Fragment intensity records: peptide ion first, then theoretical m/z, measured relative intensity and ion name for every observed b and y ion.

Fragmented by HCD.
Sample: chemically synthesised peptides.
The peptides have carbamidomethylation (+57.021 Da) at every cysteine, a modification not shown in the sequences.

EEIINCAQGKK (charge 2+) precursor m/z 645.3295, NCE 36
MZ: 147.113; i: 9; ion: y1 / MZ: 259.092; i: 100; ion: b2 / MZ: 275.208; i: 5; ion: y2 / MZ: 332.229; i: 21; ion: y3 / MZ: 372.177; i: 19; ion: b3 / MZ: 403.203; i: 5; ion: y7^2+
MZ: 459.745; i: 10; ion: y8^2+ / MZ: 460.288; i: 10; ion: y4 / MZ: 485.261; i: 1; ion: b4 / MZ: 516.287; i: 6; ion: y9^2+ / MZ: 531.325; i: 20; ion: y5 / MZ: 691.356; i: 30; ion: y6
MZ: 805.398; i: 97; ion: y7 / MZ: 918.483; i: 60; ion: y8 / MZ: 1031.567; i: 19; ion: y9

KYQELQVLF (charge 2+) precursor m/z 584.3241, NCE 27
MZ: 166.086; i: 48; ion: y1 / MZ: 279.170; i: 42; ion: y2 / MZ: 292.166; i: 1; ion: b2 / MZ: 331.679; i: 5; ion: b5^2+ / MZ: 378.239; i: 2; ion: y3 / MZ: 395.708; i: 37; ion: b6^2+
MZ: 420.224; i: 5; ion: b3 / MZ: 445.243; i: 15; ion: b7^2+ / MZ: 506.297; i: 2; ion: y4 / MZ: 549.267; i: 7; ion: b4 / MZ: 662.351; i: 15; ion: b5 / MZ: 790.409; i: 57; ion: b6
MZ: 889.478; i: 100; ion: b7 / MZ: 1002.562; i: 23; ion: b8

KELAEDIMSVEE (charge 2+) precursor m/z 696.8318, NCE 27
MZ: 148.060; i: 100; ion: y1 / MZ: 258.145; i: 5; ion: b2 / MZ: 277.103; i: 87; ion: y2 / MZ: 371.229; i: 8; ion: b3 / MZ: 376.171; i: 18; ion: y3 / MZ: 442.266; i: 16; ion: b4
MZ: 463.203; i: 18; ion: y4 / MZ: 465.734; i: 8; ion: b8^2+ / MZ: 509.250; i: 21; ion: b9^2+ / MZ: 558.784; i: 5; ion: b10^2+ / MZ: 571.309; i: 18; ion: b5 / MZ: 594.244; i: 16; ion: y5
MZ: 686.336; i: 24; ion: b6 / MZ: 799.420; i: 63; ion: b7 / MZ: 930.460; i: 68; ion: b8 / MZ: 1017.492; i: 71; ion: b9 / MZ: 1116.561; i: 95; ion: b10 / MZ: 1245.603; i: 29; ion: b11

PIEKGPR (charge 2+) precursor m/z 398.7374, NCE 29
MZ: 175.119; i: 6; ion: y1 / MZ: 211.144; i: 22; ion: b2 / MZ: 272.172; i: 3; ion: y2 / MZ: 293.669; i: 1; ion: y5^2+ / MZ: 329.193; i: 17; ion: y3 / MZ: 340.187; i: 7; ion: b3
MZ: 350.211; i: 9; ion: y6^2+ / MZ: 457.288; i: 35; ion: y4 / MZ: 586.331; i: 100; ion: y5 / MZ: 699.415; i: 44; ion: y6